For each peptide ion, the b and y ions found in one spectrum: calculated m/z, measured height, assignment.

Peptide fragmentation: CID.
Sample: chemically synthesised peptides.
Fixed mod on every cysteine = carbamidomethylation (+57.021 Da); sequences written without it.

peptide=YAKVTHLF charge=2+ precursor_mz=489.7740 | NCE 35
815.477;6 = y7
813.462;10 = b7
744.440;28 = y6
700.378;60 = b6
616.345;23 = y5
563.319;5 = b5
517.277;14 = y4
462.271;15 = b4
416.229;47 = y3
408.242;35 = y7^2
407.235;100 = b7^2
372.724;39 = y6^2
363.203;5 = b3
350.692;37 = b6^2
279.170;22 = y2
235.108;21 = b2
166.086;9 = y1

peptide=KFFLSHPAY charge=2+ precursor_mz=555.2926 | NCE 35
981.483;45 = y8
928.504;1 = b8
834.414;31 = y7
760.414;81 = b6
687.346;9 = y6
623.355;6 = b5
574.262;12 = y5
536.323;17 = b4
491.245;4 = y8^2
487.230;6 = y4
464.756;100 = b8^2
429.237;10 = b7^2
423.239;5 = b3
380.711;5 = b6^2
350.171;60 = y3
312.181;3 = b5^2
287.635;1 = y5^2
276.171;4 = b2
253.118;4 = y2
182.081;3 = y1

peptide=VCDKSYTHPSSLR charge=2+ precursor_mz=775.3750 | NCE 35
1375.631;8 = b12
1290.644;11 = y11
1175.617;5 = y10
1088.483;2 = b9
1047.522;49 = y9
991.430;51 = b8
960.490;33 = y8
854.371;15 = b7
797.426;22 = y7
753.324;30 = b6
725.841;22 = y12^2
696.379;37 = y6
688.319;5 = b12^2
645.826;26 = y11^2
590.260;10 = b5
588.312;35 = y10^2
559.320;100 = y5
544.745;1 = b9^2
503.228;10 = b4
462.267;13 = y4
399.217;2 = y7^2
375.235;11 = y3
260.106;3 = b2